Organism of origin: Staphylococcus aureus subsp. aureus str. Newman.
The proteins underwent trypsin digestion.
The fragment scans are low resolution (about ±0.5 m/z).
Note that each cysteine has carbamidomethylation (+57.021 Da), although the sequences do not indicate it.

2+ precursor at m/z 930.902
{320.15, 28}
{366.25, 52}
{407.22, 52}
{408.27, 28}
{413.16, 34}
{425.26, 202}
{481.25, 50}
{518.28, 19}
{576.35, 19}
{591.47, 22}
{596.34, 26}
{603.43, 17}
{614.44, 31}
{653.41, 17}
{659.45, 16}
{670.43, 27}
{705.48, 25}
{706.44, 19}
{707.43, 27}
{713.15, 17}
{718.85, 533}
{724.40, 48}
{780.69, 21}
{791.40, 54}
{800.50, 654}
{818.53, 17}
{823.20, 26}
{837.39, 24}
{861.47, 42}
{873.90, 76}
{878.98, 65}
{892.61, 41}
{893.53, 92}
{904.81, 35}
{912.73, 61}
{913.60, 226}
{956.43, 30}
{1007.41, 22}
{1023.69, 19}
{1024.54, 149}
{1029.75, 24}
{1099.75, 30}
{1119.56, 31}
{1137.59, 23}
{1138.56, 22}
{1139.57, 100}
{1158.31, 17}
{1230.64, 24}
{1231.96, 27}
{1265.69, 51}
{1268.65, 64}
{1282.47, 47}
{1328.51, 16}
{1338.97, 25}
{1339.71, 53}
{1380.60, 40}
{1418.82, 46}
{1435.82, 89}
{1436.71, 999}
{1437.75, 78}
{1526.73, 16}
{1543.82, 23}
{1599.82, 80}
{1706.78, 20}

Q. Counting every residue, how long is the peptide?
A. Peptide length = 14 residues.

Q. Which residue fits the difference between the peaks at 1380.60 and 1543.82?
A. Spacing 163.22 -> tyrosine (Y), residue mass 163.06.

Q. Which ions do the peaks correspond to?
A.
  481.25 y3
  596.34 y4
  724.40 y5
  861.47 y6
  1024.54 y7
  1139.57 y8
  1268.65 y9
  1339.71 y10
  670.43 y10(2+)
  1436.71 y11
  718.85 y11(2+)
  1599.82 y12
  800.50 y12(2+)
  873.90 y13(2+)
  425.26 b3
  837.39 b7
  1137.59 b9
  1265.69 b10
  1380.60 b11
  1543.82 b12
  1706.78 b13
  707.43 y5-NH3
  1418.82 y11-H2O
  791.40 y12-H2O(2+)
  407.22 b3-H2O
  576.35 b5-NH3
  705.48 b6-NH3
  1119.56 b9-H2O
  1526.73 b12-NH3
  1437.75 y11 iso1

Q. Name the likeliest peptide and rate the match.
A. NFYPAEDYHQDYYK[Label:13C(6)15N(2)]
Estimated probability: 0.99

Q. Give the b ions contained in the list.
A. b3, b7, b9, b10, b11, b12 and b13.

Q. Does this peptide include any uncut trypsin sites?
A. No, none.